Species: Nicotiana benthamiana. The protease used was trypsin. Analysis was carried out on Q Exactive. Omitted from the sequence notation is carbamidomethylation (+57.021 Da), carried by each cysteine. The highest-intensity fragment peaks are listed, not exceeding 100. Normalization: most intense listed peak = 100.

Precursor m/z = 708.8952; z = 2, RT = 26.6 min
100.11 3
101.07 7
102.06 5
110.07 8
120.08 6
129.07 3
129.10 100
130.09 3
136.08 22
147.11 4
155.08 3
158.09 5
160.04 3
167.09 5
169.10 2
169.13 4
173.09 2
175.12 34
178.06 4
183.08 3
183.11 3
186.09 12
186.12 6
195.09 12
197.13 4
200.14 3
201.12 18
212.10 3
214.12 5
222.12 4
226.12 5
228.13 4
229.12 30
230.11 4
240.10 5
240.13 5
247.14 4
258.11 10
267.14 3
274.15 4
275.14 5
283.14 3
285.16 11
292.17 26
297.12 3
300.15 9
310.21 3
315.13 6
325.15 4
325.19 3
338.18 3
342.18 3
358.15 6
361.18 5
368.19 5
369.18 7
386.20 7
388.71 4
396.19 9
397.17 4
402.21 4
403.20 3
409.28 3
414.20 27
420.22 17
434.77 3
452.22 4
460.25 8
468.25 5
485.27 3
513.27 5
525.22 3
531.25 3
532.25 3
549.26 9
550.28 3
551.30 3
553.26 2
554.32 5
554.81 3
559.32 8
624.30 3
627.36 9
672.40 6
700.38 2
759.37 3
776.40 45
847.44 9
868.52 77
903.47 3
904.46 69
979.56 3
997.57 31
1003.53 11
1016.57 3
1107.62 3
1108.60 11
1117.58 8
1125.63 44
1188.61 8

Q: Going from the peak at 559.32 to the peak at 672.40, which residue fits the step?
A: The peaks are 113.08 apart, matching leucine or isoleucine (L/I) with residue mass 113.08.

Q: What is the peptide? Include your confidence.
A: YKQEPVLVVADR - secure, 99%

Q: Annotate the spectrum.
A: 175.12 [y1]; 361.18 [y3]; 460.25 [y4]; 559.32 [y5]; 672.40 [y6]; 868.52 [y8]; 434.77 [y8(2+)]; 997.57 [y9]; 1125.63 [y10]; 627.36 [y11(2+)]; 292.17 [b2]; 420.22 [b3]; 549.26 [b4]; 158.09 [y1-NH3]; 979.56 [y9-H2O]; 1107.62 [y10-H2O]; 1108.60 [y10-NH3]; 554.32 [y10-H2O(2+)]; 274.15 [b2-H2O]; 275.14 [b2-NH3]; 402.21 [b3-H2O]; 403.20 [b3-NH3]; 531.25 [b4-H2O]; 700.38 [prec-NH3(2+)]; 310.21 [internal PVL]; 368.19 [internal KQE-H2O]; 386.20 [internal KQE]; 409.28 [internal PVLV]; 101.07 [imm. Q]; 102.06 [imm. E]; 136.08 [imm. Y]

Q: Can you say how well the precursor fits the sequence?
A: The mass error is -1.0 ppm, as the calculated m/z is 708.8959.

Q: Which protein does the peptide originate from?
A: Rubisco accumulation factor 2, chloroplastic-like (LOC104216542, A0A1U7VEY2, Nicotiana sylvestris), residues 373 to 384; the same sequence is also encoded elsewhere (other genes: 1).

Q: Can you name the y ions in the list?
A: y1, y3, y4, y5, y6, y8, y9, y10 and y11.

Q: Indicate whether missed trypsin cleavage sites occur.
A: The number of missed sites is 1: after K2.